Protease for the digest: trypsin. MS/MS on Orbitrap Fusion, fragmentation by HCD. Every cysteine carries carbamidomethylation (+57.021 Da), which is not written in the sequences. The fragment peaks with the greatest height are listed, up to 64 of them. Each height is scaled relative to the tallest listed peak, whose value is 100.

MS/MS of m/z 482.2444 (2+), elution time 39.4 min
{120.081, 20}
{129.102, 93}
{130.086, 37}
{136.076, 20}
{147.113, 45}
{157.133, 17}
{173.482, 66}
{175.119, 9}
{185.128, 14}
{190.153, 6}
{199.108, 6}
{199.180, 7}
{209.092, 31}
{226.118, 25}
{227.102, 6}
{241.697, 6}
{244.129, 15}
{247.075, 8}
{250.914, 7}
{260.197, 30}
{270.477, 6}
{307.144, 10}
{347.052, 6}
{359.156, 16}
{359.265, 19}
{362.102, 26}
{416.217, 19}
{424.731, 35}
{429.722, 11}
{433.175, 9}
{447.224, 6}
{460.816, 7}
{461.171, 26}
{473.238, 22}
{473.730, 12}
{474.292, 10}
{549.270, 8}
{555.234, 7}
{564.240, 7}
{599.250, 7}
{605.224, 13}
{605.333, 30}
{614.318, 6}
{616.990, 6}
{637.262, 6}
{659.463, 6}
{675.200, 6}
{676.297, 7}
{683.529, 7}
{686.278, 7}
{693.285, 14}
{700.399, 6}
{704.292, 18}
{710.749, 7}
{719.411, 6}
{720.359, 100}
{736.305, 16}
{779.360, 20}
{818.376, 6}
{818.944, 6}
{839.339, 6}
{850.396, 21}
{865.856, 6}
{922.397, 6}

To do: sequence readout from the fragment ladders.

Precursor: m/z 482.2444; charge: 2+; neutral mass: 962.474 Da.

y ladder, starting at 19.018 for water plus a proton, read from the C-terminus:
y1 147.113: +128.095 = K
y2 260.197: +113.084 = L/I
y3 359.265: +99.068 = V
y4 474.292: +115.027 = D
y5 605.333: +131.041 = M
y6 720.359: +115.026 = D
What remains between the final y ion and the whole peptide (MH+)? 243.12 = perhaps D + K, or R + S (order unknown)

b ions: N-terminus first, starting mass one proton (1.007):
b2 244.129: +243.122 = perhaps D + K, or R + S (order unknown)
b3 359.156: +115.027 = D
b5 605.224: +246.068 = perhaps D + M (order unknown)
b6 704.292: +99.068 = V
Taking water and the last b ion from MH+ leaves 241.18 = perhaps K + L/I (order unknown)

Together the steps give {243.122}DMDVLK, with each open stretch written as its mass. Mass does not tell L from I, so L stands for either.

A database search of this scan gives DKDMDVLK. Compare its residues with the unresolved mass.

Gap 243.122 -> DK (243.122)
Total: 962.474 Da calculated, 962.474 Da from the precursor.

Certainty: firm
Fragment matches:
y1-H2O: 129.10
y1-NH3: 130.09
y1: 147.11
b2-H2O: 226.12
b2-NH3: 227.10
b2: 244.13
int DM: 247.08
y2: 260.20
b3: 359.16
y3: 359.27
int DMD: 362.10
y7-NH3 2+: 416.22
y7 2+: 424.73
int DMDV: 461.17
parent-H2O 2+: 473.24
parent-NH3 2+: 473.73
y4: 474.29
b5: 605.22
y5: 605.33
a6: 676.30
b6-H2O: 686.28
b6: 704.29
y6: 720.36